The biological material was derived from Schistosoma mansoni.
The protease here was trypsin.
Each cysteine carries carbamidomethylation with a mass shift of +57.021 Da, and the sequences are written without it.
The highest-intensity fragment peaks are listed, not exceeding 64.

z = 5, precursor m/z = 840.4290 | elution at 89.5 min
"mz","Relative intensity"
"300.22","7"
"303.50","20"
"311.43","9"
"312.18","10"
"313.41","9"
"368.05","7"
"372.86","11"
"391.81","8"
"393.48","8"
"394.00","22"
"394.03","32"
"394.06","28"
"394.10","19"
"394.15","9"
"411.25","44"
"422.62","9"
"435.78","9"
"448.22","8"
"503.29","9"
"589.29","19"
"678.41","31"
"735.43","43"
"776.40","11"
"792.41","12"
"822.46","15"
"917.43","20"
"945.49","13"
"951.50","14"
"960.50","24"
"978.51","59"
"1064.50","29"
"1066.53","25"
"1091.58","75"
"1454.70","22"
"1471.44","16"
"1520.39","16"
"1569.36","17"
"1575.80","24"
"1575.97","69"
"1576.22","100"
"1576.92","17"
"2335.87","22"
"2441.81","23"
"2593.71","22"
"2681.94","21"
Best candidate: KYSVWIGGSILASLSTFQQMWISKQEYDESGPGIVHR - highly likely, 90%
PTMs: none | Chemical formula: C191H289N49O56S | Theoretical neutral mass: 4197.0994 Da | Precursor mass error: +2.2 ppm | Share of listed intensity explained: 33% | Backbone bonds with an ion: 9 of 36 | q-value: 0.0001
Peaks accounted for:
312.18	y2
411.25	y3
678.41	y6
735.43	y7
822.46	y8
951.50	y9
1066.53	y10
978.51	b9
1091.58	b10
960.50	b9-H2O